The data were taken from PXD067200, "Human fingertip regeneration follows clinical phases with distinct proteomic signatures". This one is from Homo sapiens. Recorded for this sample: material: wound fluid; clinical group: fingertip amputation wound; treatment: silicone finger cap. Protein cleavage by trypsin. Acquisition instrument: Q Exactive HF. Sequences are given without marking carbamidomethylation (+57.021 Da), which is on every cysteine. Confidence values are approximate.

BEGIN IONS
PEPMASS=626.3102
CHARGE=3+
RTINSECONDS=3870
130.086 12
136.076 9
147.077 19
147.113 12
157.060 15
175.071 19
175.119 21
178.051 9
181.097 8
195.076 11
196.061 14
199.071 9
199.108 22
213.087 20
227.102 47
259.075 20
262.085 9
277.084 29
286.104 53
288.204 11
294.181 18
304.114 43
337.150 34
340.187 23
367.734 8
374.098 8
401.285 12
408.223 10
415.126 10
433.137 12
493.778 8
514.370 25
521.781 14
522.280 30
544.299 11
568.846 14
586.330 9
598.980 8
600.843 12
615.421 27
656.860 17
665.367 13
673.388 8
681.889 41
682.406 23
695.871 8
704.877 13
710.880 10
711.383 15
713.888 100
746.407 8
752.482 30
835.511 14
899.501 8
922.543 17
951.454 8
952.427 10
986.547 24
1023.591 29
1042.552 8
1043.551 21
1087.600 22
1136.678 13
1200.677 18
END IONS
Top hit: SSEM(+15.99)PELTSM(+15.99)HTLLLR, 99%
Elemental formula: C78H133N21O28S2
Theoretical neutral mass: 1875.9070 Da
Matched intensity: 68%
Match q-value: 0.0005
Protein's organism: Homo sapiens
Observed mass: 1875.909 Da
Order not fixed by the main ion series: none
Peak annotations: a2 147.077 | b2-18 157.060 | b2 175.071 | y1 175.119 | internal PE-28 199.108 | internal PE 227.102 | internal EM(+15.99)-18 259.075 | internal EM(+15.99) 277.084 | b3-18 286.104 | y2 288.204 | b3 304.114 | internal PEL 340.187 | y6-18^2 367.734 | y3 401.285 | b4-18 433.137 | y8^2 493.778 | y4 514.370 | y9^2 544.299 | y10-64^2 568.846 | y10^2 600.843 | y5 615.421 | y11-17^2 656.860 | y11^2 665.367 | y12-64^2 681.889 | y12-18^2 704.877 | y12^2 713.888 | y6 752.482 | y7-64 835.511 | y7 899.501 | y8-64 922.543 | y8 986.547 | y9-64 1023.591 | y9 1087.600 | y10-64 1136.678 | y10 1200.677